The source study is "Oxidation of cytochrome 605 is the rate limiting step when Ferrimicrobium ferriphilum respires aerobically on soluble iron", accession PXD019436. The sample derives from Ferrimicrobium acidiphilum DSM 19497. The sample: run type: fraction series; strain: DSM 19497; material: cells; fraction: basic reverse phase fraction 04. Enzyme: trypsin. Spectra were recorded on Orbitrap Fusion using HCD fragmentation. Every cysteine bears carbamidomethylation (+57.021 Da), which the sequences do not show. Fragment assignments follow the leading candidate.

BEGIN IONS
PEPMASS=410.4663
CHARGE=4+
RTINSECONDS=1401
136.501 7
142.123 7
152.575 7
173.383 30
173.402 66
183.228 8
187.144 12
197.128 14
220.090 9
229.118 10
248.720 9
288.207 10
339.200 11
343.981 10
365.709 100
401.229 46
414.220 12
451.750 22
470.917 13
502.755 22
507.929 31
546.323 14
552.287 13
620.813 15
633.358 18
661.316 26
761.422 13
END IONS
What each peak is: {"y5": 661.316, "y9^2+": 502.755, "y11^2+": 620.813, "y13^3+": 470.917, "y10^2+": 552.287, "y11^3+": 414.220, "y2": 288.207, "b2": 229.118}
Rank 1: VEGIHVGASKEDQ[Deamidated]LR
Estimated probability: 0.80